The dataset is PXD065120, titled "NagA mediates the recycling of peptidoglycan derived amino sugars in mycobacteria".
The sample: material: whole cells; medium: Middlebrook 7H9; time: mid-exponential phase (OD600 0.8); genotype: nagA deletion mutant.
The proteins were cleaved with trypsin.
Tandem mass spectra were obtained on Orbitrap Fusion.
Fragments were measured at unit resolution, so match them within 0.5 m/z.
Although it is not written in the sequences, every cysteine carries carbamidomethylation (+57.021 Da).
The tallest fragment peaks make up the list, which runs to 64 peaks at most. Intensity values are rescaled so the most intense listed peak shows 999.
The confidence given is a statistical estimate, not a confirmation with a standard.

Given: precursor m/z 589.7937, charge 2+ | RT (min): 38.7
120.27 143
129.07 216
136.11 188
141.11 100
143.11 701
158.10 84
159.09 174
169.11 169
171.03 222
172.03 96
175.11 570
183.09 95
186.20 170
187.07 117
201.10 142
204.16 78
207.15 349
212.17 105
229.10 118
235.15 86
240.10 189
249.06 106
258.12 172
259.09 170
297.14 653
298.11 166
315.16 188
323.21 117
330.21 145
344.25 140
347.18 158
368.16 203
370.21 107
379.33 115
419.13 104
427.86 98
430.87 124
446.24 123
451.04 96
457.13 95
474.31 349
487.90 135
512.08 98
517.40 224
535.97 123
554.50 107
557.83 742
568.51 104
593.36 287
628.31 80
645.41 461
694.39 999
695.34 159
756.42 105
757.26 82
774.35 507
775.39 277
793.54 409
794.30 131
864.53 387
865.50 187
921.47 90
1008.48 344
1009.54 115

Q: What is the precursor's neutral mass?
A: With 1.00728 as the proton mass, (m/z − 1.00728) × 2 = 1177.573 Da.

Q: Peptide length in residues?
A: A total of 10 residues.

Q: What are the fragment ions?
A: 175.11 [y1 +R], 517.40 [y4 +ENV], 645.41 [y5 +Q], 323.21 [y5(2+)], 774.35 [y6 +E], 921.47 [y7 +F], 1008.48 [y8 +S], 171.03 [b2 +GI], 258.12 [b3 +S], 158.10 [y1-NH3], 370.21 [y3-H2O], 628.31 [y5-NH3], 240.10 [b3-H2O], 143.11 [a2], 775.39 [y6 13C], 1009.54 [y8 13C]

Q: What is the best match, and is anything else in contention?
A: GISFEQENVR
Confidence: high, 99%

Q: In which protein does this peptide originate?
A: PadR-like family transcriptional regulator (MSMEI_6427, I7FVB3), residues 161 to 170.